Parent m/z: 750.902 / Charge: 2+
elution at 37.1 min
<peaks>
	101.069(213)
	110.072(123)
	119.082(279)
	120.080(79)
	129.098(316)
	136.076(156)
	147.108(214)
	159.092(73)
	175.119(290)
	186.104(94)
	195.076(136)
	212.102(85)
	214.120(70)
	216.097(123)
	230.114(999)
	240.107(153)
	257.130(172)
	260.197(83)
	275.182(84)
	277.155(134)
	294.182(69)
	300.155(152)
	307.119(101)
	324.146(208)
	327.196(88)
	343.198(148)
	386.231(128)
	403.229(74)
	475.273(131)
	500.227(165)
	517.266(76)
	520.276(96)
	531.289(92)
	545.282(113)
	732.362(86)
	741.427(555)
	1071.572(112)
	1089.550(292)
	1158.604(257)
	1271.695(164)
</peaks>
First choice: TQISTTQPIQQQK
Est. probability: 99%
Lower-ranked matches: n/a
Theoretical neutral mass: 1499.7944 Da
Share of listed intensity explained: 36%
Bond coverage: 6 of 12
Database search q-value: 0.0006
Protein match: Ubiquitin associated protein 2 (UBAP2, A0A8V0YHU8)
Observed mass: 1499.789 Da
Order not shown by the fragments: T1-Q2, T5-Q7, P8-I9, Q11-K13
Fragment matches:
* 212.102 = b2-H2O+
* 230.114 = b2+
* 343.198 = b3+
* 403.229 = y3+
* 531.289 = y4+
* 741.427 = y6+
* 1071.572 = y9+
* 1158.604 = y10+
* 1271.695 = y11+

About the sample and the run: Species: Gallus gallus. Sample details: strain: specific-pathogen-free White Leghorn; material: spleen; time: 4 days post-infection. Protease for the digest: trypsin. Instrument of acquisition: Q Exactive.